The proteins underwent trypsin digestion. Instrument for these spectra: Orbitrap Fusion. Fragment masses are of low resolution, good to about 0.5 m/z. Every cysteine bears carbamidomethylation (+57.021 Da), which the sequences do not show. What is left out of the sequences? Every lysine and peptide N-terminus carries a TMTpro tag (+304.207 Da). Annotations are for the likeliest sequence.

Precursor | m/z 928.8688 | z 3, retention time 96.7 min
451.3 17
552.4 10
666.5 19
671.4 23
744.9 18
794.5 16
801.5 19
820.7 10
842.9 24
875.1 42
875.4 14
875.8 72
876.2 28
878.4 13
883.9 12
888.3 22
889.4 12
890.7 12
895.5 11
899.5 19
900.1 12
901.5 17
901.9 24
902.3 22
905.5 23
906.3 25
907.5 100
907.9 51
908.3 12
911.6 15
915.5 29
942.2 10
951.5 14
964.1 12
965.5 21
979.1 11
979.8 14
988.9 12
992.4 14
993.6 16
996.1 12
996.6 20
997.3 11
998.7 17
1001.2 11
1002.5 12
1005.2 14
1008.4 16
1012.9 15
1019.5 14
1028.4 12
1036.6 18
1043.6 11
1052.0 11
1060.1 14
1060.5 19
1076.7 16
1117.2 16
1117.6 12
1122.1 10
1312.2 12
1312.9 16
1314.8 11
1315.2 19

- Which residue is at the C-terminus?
  K = lysine.

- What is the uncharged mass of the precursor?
  Computed: 2783.585 Da. Method: (m/z − 1.00728) × 3.

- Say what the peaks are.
  451.3 [y1]; 552.4 [y2]; 666.5 [y3]; 794.5 [y4]; 1036.6 [y6]; 998.7 [b3]; 744.9 [b7²⁺]; 801.5 [b8²⁺]; 875.1 [b9²⁺]; 996.1 [b11²⁺]; 1060.1 [b12²⁺]; 1117.2 [b13²⁺]; 905.5 [y5-H2O]

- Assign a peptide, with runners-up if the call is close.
  1. FNKPFVFLM(+15.99)IEQNTK 99%

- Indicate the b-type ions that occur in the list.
  b3, b7, b8, b9, b11, b12 and b13.